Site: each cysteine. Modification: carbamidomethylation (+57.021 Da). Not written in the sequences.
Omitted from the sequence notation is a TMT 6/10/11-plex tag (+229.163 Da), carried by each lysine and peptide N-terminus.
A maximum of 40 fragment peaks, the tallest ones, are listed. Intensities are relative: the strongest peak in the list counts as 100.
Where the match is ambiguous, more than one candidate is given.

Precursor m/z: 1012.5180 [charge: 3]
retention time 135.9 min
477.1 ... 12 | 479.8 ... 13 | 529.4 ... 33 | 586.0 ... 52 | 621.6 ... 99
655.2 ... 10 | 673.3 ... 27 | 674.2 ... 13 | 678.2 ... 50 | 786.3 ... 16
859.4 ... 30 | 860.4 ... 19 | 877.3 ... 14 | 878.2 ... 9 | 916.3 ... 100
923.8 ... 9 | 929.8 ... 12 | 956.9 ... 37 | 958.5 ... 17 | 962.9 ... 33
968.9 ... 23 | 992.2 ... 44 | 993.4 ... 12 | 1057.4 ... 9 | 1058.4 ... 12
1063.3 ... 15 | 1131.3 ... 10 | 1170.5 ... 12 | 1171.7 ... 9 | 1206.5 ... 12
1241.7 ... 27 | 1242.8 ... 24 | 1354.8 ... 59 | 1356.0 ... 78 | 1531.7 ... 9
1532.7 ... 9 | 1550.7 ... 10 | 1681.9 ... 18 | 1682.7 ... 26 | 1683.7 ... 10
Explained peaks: 1681.9 (y15); 859.4 (b5); 958.5 (b6 +V); 479.8 (b6 2+); 529.4 (b7 2+ +V); 586.0 (b8 2+ +L); 1241.7 (b9 +A); 621.6 (b9 2+); 1354.8 (b10 +L); 916.3 (b14 2+); 860.4 (b5 M+1); 1242.8 (b9 M+1)
ID: WVDTQVVLALPYDTPVPGYMNNTVN (high)
Elemental formula: C136[13C]4H212N31[15N]O41S | Precursor error: +0.3 ppm | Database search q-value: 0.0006 | Species: Mus musculus | Peptide ends: one end was not made by the enzyme | Order not shown by the fragments: W1-Q5, P11-T14, P15-N25

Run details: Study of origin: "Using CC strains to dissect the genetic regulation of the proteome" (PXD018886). Organism(s): Mus musculus. The sample: material: liver; strain: Collaborative Cross inbred strains (mixed); mixed: 10 Collaborative Cross mice of both sexes plus pooled reference channel. Digestion enzyme: trypsin. Spectra from Orbitrap Fusion Lumos, fragmentation method CID. MS2 resolution: low (0.5 m/z tolerance).